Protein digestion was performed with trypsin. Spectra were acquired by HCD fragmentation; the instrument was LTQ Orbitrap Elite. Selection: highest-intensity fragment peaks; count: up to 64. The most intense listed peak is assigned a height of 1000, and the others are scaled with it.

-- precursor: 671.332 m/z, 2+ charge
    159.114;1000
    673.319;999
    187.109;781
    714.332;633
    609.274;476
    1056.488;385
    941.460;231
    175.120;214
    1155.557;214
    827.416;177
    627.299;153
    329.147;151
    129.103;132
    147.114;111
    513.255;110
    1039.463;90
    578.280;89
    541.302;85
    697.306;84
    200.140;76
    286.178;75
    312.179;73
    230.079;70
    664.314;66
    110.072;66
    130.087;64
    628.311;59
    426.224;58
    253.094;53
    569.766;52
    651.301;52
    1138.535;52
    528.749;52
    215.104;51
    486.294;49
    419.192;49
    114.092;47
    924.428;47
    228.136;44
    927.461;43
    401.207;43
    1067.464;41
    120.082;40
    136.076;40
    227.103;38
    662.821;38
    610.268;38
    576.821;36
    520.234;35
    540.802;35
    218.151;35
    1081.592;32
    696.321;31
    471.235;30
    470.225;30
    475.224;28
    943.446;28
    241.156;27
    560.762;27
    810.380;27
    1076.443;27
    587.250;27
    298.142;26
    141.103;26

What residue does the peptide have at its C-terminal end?
Arginine (R).

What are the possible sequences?
SVVDNLSNSNHR 99%

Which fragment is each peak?
110.072	immonium H
159.114	a2
175.120	y1
187.109	b2
200.140	int. NL-28
215.104	int. VD
228.136	int. NL
230.079	int. DN
286.178	b3
312.179	y2
329.147	int. VDN
401.207	b4
426.224	y3
471.235	y8^2
513.255	y4
520.234	y9-17^2
528.749	y9^2
569.766	y10-17^2
578.280	y10^2
610.268	y5-17
627.299	y5
662.821	p-17^2
696.321	y6-18
697.306	y6-17
714.332	y6
827.416	y7
924.428	y8-17
941.460	y8
1039.463	y9-17
1056.488	y9
1138.535	y10-17
1155.557	y10

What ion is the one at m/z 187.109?
That's b2 at m/z 187.109, in other words the first 2 residues (SV), charge 1+.

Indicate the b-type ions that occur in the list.
b2, b3 and b4.